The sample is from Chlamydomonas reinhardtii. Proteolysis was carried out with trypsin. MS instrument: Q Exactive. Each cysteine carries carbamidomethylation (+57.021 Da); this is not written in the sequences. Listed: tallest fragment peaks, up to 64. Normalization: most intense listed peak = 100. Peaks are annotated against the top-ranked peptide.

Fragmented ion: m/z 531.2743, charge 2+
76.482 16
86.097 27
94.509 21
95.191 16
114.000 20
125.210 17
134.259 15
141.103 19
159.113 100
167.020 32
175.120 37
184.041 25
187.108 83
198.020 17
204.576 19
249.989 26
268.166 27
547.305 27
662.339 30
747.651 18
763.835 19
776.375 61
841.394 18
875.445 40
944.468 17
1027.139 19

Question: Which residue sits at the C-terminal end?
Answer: Arginine (R)

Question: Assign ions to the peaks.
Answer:
159.113 a2
187.108 b2
776.375 y6
875.445 y7
175.120 y1
547.305 y4
268.166 b3-H2O
86.097 imm. L/I
944.468 y8-H2O

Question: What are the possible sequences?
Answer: VSVNDCVLR
Conf.: 0.99